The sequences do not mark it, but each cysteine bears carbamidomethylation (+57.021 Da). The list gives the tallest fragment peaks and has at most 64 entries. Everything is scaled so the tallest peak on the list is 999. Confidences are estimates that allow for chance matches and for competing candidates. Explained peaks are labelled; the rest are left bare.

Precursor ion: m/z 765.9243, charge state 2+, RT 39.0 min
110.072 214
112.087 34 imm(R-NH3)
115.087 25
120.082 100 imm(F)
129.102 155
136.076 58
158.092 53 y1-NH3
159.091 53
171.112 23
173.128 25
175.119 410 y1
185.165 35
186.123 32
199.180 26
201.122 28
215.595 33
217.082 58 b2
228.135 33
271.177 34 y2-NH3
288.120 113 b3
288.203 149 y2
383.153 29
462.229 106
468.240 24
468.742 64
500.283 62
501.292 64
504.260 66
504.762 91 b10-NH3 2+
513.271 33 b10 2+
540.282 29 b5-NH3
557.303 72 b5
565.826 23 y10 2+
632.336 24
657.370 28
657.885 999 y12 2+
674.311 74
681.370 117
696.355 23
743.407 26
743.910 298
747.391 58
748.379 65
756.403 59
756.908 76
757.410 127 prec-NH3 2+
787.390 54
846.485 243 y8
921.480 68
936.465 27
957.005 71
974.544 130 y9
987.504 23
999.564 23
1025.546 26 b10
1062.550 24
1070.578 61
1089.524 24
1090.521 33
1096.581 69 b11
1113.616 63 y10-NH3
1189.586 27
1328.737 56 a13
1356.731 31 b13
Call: TDALRQPATAAFLR
How sure: very strong, 99%
Mods: none | Explained intensity: 55% | Bonds covered: 9 of 13 | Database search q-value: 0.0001 | Protein match: PBP domain-containing protein (FRAAL4947, Q0RG01) | Protein positions: 835-848 | Organism: Frankia alni

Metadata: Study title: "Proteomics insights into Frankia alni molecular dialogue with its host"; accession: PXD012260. Sample species: Frankia alni ACN14a. The sample: strain: ACN14a. Protein cleavage by trypsin. Recorded on Q Exactive.